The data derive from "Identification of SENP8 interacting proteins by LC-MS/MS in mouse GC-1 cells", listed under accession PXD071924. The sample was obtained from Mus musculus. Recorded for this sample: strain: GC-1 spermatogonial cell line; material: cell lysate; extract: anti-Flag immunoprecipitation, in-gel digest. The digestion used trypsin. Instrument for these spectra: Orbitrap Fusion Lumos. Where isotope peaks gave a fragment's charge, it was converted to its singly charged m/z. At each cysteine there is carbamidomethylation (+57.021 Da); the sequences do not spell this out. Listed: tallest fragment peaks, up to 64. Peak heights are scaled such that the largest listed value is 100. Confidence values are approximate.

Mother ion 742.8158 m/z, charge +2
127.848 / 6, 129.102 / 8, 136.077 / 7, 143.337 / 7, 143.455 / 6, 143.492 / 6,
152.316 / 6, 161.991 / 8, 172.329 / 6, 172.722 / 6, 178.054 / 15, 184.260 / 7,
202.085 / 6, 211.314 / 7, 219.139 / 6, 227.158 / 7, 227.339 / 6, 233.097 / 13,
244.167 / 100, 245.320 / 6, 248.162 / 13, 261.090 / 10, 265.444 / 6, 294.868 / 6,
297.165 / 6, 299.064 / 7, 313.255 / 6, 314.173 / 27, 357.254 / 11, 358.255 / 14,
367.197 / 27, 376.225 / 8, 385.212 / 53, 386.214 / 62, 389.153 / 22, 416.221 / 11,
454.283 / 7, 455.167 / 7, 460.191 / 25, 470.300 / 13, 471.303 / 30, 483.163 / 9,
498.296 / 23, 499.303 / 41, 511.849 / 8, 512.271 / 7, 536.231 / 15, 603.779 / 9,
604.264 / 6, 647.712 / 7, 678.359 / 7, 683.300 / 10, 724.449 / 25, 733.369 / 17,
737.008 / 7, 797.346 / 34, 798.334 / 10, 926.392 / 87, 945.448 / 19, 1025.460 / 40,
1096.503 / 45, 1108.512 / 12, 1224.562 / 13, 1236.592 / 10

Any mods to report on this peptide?
None.

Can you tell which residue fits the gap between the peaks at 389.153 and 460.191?
Gap: 71.038 | Match: alanine (A) | Residue mass: 71.037

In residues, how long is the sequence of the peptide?
12 amino acid residues.

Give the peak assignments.
536.231 (y4), 683.300 (y5 +F), 797.346 (y6 +N), 926.392 (y7 +E), 1025.460 (y8 +V), 1096.503 (y9 +A), 1224.562 (y10 +Q), 261.090 (b2 +ME), 389.153 (b3 +Q), 460.191 (b4 +A), 603.779 (y10-H2O²⁺), 604.264 (y10-NH3²⁺), 233.097 (a2)

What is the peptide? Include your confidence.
{"MEQAVENFNCSR": "99%"}